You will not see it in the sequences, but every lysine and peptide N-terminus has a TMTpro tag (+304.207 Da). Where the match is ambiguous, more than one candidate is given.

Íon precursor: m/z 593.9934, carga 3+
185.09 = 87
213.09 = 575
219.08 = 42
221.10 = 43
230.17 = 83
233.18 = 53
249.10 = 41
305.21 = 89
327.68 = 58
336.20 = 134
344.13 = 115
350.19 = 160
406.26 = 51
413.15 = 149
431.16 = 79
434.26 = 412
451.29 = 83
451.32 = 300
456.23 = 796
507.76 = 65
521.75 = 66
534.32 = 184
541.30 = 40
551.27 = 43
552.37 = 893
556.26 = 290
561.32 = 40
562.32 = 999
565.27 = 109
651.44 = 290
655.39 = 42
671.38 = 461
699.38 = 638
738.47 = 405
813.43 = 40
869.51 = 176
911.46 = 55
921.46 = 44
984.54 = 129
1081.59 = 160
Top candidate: EQHPDMSVTK 99%
PTMs: only the fixed ones
Calculated monoisotopic mass: 1778.9482 Da
Intensity explained: 89%
Bonds covered: 9 of 9
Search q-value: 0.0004
Explained peaks:
185.09 → internal PD-CO
213.09 → internal PD
219.08 → internal MS
305.21 → tag ion
344.13 → internal PDM
350.19 → b3^2
406.26 → a1
431.16 → internal PDMS
434.26 → b1
451.32 → y1
456.23 → b5^2
521.75 → b6^2
534.32 → a2
541.30 → y7^2
552.37 → y2
556.26 → b7-H2O^2
562.32 → b2
565.27 → b7^2
651.44 → y3
671.38 → a3
699.38 → b3
738.47 → y4
869.51 → y5
911.46 → b5
984.54 → y6
1081.59 → y7

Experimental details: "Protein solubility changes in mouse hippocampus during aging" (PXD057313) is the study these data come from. Sample origin: Mus musculus. Sample conditions: run type: fraction series; material: hippocampus; fraction: 34. Digestion enzyme: trypsin. The peptide ions were fragmented by HCD; the mass spectrometer was Orbitrap Exploris 480.